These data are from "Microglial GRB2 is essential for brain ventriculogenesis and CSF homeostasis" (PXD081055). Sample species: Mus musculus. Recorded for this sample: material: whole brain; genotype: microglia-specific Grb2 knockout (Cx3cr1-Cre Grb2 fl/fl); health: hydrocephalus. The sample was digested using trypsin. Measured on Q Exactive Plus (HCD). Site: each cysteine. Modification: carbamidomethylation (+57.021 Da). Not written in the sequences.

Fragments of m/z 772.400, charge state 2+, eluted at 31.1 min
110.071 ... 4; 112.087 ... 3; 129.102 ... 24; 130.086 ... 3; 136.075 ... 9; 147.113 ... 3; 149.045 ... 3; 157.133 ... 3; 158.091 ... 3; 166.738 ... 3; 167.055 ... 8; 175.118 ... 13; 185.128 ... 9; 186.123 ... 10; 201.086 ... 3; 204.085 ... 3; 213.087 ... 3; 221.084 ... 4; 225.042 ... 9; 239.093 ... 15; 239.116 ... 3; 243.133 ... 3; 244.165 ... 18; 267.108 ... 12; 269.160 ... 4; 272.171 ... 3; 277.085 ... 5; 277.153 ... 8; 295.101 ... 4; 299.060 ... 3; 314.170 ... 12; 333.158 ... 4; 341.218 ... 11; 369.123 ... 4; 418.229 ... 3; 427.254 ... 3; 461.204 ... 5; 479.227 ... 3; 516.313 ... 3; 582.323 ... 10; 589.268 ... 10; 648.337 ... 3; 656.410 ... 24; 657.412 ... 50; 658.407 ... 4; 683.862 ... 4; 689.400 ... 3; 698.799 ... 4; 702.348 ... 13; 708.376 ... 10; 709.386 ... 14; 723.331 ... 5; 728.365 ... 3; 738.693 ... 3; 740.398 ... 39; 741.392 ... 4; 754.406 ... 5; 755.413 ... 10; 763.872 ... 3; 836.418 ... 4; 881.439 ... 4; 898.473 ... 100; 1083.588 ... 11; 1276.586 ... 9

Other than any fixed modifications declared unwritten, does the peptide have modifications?
Yes, specifically oxidation on M4.

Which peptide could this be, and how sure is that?
- IAEM[+15.9949]GKPVLGENNR (99%)

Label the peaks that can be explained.
175.118 y1
589.268 y5
702.348 y6
898.473 y8
1083.588 y10
185.128 b2
314.170 b3
461.204 b4
158.091 y1-NH3
881.439 y8-NH3
582.323 b6-CH4SO
157.133 a2
740.398 p-CH4SO 2+
333.158 internal-M[+15.9949]GK
112.087 R-NH3 immonium

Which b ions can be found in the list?
b2, b3 and b4.

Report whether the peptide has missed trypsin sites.
Count: 0.

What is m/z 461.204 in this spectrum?
m/z 461.204 is assigned as b4, that is, the first 4 residues (IAEM), charge 1+.

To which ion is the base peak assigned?
The peak at m/z 898.473 is assigned to y8, which represents the last 8 residues (PVLGENNR), charge 1+.